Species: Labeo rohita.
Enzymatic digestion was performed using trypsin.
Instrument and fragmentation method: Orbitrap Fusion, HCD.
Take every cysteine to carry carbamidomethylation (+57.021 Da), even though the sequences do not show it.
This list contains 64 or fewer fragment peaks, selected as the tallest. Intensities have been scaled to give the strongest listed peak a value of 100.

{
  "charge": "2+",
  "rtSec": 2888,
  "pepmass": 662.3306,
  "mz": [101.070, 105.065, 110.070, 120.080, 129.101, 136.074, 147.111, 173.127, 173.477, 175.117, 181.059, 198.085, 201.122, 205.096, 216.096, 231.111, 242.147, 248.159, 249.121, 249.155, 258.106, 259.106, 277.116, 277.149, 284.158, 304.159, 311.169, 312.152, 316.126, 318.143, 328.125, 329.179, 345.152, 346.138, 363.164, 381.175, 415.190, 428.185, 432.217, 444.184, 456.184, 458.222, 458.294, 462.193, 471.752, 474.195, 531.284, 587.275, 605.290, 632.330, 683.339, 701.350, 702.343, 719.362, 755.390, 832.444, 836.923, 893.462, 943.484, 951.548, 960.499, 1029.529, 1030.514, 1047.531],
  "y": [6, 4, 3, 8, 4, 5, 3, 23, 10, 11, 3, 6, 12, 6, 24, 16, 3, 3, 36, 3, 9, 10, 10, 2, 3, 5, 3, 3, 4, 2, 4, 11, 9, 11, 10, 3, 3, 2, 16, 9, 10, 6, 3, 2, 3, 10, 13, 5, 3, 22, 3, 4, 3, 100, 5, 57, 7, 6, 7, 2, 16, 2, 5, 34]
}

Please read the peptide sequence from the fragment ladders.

Precursor at m/z 662.3306 and 2+, hence neutral mass 1322.647 Da.

In the y series, reading runs from the C-terminus and begins at water plus a proton (19.018):
y1 175.117: +156.099 = R
y2 304.159: +129.042 = E
y3 432.217: +128.058 = Q
y4 531.284: +99.067 = V
y5 632.330: +101.046 = T
y6 719.362: +87.032 = S
y7 832.444: +113.082 = L/I
y8 960.499: +128.055 = Q
y9 1047.531: +87.032 = S
What is left from the last y ion to MH+: 276.12 = perhaps E + F (order unknown)

b series, read from the N-terminus, starting from a proton (1.007):
b2 277.116: +276.109 = perhaps E + F (order unknown)
b ion 605.290: +328.174 = a gap, left open

So far the sequence reads (276.109 Da)SQLSTVQER, with masses in place of the unread parts. Each L may be isoleucine.

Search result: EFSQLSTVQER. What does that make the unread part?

Gap 276.109 -> EF (276.111)
Whole peptide: calculated 1322.647 Da, measured 1322.647.

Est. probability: 0.99
Matched peaks: 101.070 (immonium Q); 120.080 (immonium F); 173.127 (int(LS-28)); 175.117 (y1); 198.085 (int(SQ-18)); 201.122 (int(LS)); 216.096 (int(SQ)); 242.147 (int(QL)); 249.121 (a2); 258.106 (int(QE)); 259.106 (b2-18); 277.116 (b2); 304.159 (y2); 311.169 (int(SQL-18)); 329.179 (int(SQL)); 345.152 (int(FSQ-18)); 346.138 (b3-18); 363.164 (int(FSQ)); 415.190 (y3-17); 432.217 (y3); 458.222 (int(TVQE)); 471.752 (y8-18^2+); 474.195 (b4-18); 531.284 (y4); 587.275 (b5-18); 605.290 (b5); 632.330 (y5); 701.350 (y6-18); 719.362 (y6); 832.444 (y7); 943.484 (y8-17); 960.499 (y8); 1029.529 (y9-18); 1030.514 (y9-17); 1047.531 (y9)